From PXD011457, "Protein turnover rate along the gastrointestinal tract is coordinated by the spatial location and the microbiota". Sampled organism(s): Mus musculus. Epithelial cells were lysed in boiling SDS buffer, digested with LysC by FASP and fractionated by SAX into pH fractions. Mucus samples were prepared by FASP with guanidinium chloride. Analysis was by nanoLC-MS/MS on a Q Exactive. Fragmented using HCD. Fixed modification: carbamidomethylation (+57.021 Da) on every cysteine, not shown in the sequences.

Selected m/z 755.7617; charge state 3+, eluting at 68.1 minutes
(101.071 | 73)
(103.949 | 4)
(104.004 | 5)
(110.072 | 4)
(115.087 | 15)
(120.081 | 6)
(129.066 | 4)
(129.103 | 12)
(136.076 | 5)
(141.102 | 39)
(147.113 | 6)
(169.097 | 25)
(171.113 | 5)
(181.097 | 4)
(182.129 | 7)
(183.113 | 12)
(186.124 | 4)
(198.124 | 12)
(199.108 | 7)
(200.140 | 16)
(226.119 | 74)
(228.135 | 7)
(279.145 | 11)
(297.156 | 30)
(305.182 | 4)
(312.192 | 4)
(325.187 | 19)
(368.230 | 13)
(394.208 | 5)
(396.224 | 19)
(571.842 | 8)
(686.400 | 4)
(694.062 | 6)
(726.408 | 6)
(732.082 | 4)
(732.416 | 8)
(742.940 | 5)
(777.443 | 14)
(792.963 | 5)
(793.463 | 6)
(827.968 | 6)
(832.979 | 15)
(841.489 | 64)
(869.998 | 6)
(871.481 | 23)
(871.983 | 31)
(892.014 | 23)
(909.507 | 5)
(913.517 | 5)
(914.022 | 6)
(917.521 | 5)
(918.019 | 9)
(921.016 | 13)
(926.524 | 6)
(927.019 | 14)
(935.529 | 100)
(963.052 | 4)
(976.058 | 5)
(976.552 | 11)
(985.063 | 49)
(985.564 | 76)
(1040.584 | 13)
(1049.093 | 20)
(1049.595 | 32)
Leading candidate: APQVSTPTLVEAARNLGRVGTK, probable, 90%
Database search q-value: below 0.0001
Protein's organism: Mus musculus
Observed mass: 2264.263 Da
Residues the ladder does not order: T8-E11, A12-V19, G20-T21
Annotated peaks:
935.529 y18(2+)
985.564 y19(2+) 13C
226.119 int. PQ
101.071 immonium Q
841.489 y16(2+)
985.063 y19(2+)
141.102 a2
1049.595 y20(2+) 13C
297.156 b3
169.097 b2
892.014 y17(2+)
1049.093 y20(2+)
325.187 int. PQV
396.224 b4
200.140 int. QV-CO
832.979 y16-NH3(2+)
927.019 y18-NH3(2+)
1040.584 y20-NH3(2+)
368.230 a4
198.124 int. PQ-CO
129.103 y1-H2O
976.552 b10-H2O
279.145 b3-H2O
732.416 y21(3+) 13C
571.842 y11(2+)
199.108 int. TP
228.135 int. QV
926.524 y18-H2O(2+)
793.463 y15(2+) 13C
147.113 y1
792.963 y15(2+)
976.058 y19-H2O(2+)
171.113 int. LG
181.097 int. TP-H2O
312.192 int. PTL
732.082 y21(3+)
305.182 y3